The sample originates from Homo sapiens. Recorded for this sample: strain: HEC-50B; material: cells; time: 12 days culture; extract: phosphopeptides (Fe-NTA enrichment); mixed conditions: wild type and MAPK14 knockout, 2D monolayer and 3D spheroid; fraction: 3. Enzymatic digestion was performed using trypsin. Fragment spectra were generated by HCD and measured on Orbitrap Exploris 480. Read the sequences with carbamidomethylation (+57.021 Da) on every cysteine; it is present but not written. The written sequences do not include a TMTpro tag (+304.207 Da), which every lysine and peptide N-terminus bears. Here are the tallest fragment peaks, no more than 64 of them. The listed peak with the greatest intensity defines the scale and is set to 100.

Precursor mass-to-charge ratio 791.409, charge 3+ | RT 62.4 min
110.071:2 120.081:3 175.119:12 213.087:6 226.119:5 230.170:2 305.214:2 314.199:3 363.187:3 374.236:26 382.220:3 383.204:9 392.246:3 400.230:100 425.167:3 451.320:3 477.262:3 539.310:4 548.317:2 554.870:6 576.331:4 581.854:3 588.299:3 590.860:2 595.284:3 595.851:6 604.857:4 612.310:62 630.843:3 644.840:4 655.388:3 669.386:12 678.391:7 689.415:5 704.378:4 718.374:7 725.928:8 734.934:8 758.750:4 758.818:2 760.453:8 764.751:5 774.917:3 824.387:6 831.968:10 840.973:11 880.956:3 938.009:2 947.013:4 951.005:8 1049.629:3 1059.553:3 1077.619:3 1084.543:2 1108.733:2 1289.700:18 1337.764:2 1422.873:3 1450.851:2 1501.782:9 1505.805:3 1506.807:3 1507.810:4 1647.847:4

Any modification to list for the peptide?
Yes. The peptide carries the following: phosphorylation on S1.

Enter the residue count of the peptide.
18 residues.

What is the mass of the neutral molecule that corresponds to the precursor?
First m/z − 1.00728, then × 3: 2371.205 Da.

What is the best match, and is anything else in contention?
S(ph)PRPAGPQLFLPDPDPQR (99%)

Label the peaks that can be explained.
y1 +R = 175.119, y3 +PQ = 400.230, y5 +PD = 612.310, y7 +PD = 824.387, y9 +FL = 1084.543, y15 = 1647.847, y17²⁺ +PR = 951.005, b3²⁺ +S(ph)PR = 363.187, b8²⁺ = 588.299, b9²⁺ +L = 644.840, b10²⁺ +F = 718.374, b11²⁺ +L = 774.917, b13²⁺ +PD = 880.956, y3-H2O = 382.220, y3-NH3 = 383.204, y5-NH3 = 595.284, b3-H3PO4²⁺ = 314.199, b8-H3PO4 = 1077.619, b8-H3PO4²⁺ = 539.310, b9-H3PO4²⁺ = 595.851, b10-H3PO4 = 1337.764, b10-H3PO4²⁺ = 669.386, b11-H3PO4 = 1450.851, b11-H3PO4²⁺ = 725.928, b13-H3PO4²⁺ = 831.968, b15-H3PO4²⁺ = 938.009, p-H3PO4³⁺ = 758.750, internal-PD = 213.087, internal-PQ = 226.119, internal-PDPD = 425.167, imm(F) = 120.081, intact tag = 305.214

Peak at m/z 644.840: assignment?
mz=644.840; ion=b9²⁺; description=the first 9 residues (SPRPAGPQL), charge 2+

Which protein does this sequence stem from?
Protein PAXX (PAXX, Q9BUH6), residues 152 to 169.

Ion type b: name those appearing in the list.
b3, b8, b9, b10, b11 and b13.

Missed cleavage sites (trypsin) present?
Zero.